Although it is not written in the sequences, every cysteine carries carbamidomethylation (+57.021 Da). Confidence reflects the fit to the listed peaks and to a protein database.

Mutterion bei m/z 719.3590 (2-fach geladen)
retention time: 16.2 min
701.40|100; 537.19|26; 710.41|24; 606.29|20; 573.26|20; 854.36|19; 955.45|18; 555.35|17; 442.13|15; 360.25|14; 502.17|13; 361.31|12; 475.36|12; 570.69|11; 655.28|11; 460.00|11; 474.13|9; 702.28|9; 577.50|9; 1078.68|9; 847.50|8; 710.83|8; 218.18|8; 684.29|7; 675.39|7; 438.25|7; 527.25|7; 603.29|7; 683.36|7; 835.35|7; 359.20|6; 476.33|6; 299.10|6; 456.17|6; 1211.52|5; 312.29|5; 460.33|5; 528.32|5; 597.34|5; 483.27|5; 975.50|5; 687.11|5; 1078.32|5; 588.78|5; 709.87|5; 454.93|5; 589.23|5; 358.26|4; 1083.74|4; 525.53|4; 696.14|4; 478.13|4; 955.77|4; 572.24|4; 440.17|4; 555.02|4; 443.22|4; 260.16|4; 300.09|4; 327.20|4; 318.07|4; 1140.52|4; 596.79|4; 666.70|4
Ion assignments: a4 = 327.20 | y3 = 360.25 | y4 = 475.36 | b5 = 483.27 | y11 2+ = 570.69 | y5 = 603.29 | y12 2+ = 606.29 | prec-H2O 2+ = 710.41 | b9 = 835.35 | y8 = 854.36 | y9 = 955.45 | b11 = 1078.68 | y10 = 1083.74 | y11 = 1140.52 | y12 = 1211.52
Likeliest peptide: LLAGQTGGHQDANR
Est. probability: 99%
PTMs: none
Chemical formula: C58H96N22O21
Bond coverage: 8 of 13
Source protein: Rho-GAP domain-containing protein (AB1Y20_014206, A0AB34IFJ1)
Order not shown by the fragments: G7-H9, A12-R14

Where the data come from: The sample was taken from Prymnesium parvum. Bottom-up label-free proteomics of the haptophyte alga Prymnesium parvum strain 12B1, aimed at finding tryptic peptides that confirm expression of the putative giant PKZILLA polyketide synthase proteins. One cell pellet was digested and injected three times as technical replicates. Sample conditions: strain: 12B1; material: lyophilized cell pellet; extract: tryptic peptides (urea/SDS lysate). Digestion protease: trypsin. Spectra from Orbitrap Fusion, fragmentation method CID. Fragment masses are of low resolution, good to about 0.5 m/z.